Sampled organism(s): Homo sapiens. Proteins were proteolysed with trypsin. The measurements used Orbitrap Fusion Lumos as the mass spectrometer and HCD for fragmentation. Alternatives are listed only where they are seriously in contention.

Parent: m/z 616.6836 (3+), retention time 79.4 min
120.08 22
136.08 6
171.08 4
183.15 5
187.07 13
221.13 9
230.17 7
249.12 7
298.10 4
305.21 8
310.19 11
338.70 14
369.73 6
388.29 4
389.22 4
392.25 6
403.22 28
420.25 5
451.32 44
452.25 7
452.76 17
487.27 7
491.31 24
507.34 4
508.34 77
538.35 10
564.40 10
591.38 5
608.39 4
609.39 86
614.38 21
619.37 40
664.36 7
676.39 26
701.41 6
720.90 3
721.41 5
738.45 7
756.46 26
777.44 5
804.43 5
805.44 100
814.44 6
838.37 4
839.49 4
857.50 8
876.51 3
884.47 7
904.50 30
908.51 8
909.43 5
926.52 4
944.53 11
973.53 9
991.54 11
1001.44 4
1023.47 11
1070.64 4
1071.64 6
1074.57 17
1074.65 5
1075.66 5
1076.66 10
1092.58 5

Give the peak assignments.
120.08  immonium F
187.07  internal GE
221.13  internal TF-CO
249.12  internal TF
305.21  intact tag
369.73  y4-H2O^2+
392.25  b1
420.25  y5-H2O^2+
451.32  y1
491.31  b2
508.34  y2
591.38  a3
609.39  y3
619.37  b3
676.39  b4
738.45  y4-H2O
756.46  y4
777.44  a5
805.44  b5
839.49  y5-H2O
857.50  y5
876.51  a6
904.50  b6
926.52  y6-H2O
944.53  y6
973.53  b7-H2O
991.54  b7
1074.57  b8-H2O
1092.58  b8

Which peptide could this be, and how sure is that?
[+304.2071]-SVQGEVSTFTGK[+304.2071], secure, 99%

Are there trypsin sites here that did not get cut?
No site was missed.

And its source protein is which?
Malectin (MLEC, Q14165), residues 179 to 190.